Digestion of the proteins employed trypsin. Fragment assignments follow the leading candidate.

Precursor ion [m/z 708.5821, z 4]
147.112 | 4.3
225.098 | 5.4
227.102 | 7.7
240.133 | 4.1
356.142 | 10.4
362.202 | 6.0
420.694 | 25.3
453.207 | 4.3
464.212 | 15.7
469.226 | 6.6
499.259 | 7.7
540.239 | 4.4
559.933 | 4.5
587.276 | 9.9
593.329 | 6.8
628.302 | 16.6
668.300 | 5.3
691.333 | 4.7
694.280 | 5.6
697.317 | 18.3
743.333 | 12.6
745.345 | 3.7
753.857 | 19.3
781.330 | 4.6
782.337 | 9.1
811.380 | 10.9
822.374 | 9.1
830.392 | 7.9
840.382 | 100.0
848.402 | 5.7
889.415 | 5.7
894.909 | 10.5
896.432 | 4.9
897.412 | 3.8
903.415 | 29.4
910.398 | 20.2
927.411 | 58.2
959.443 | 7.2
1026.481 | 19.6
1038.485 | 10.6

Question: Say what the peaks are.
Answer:
y1+ 147.112
y4+ 362.202
y5+ 499.259
y6+ 628.302
y7+ 743.333
y8+ 840.382
y8++ 420.694
y9+ 927.411
y9++ 464.212
y10+ 1026.481
y17++ 897.412
b4+ 453.207
b5+ 540.239
b6+ 668.300
b7+ 782.337
b8+ 910.398
b9+ 1038.485
b12++ 697.317
b13++ 753.857
b15+++ 559.933
b16++ 903.415
y8-H2O+ 822.374
b13-NH3++ 745.345
b15-H2O++ 830.392
b16-NH3++ 894.909
internal SH 225.098
internal PE 227.102
internal PEE 356.142
internal PEEL 469.226

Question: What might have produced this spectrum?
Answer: LDSHSQNQKPEELNGQVSPDEHSGAK [almost certain]

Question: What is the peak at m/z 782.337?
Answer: At m/z 782.337 the ion is b7+, which denotes the first 7 residues (LDSHSQN), charge 1+.

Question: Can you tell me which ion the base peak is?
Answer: Ion y8+ is the peak at m/z 840.382: the last 8 residues (PDEHSGAK), charge 1+.

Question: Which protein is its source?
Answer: DUF7725 domain-containing protein (Q9FJC2), residues 541 to 566 (not unique: other genes encoding it, 2).

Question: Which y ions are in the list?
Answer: y1, y4, y5, y6, y7, y8, y9, y10 and y17.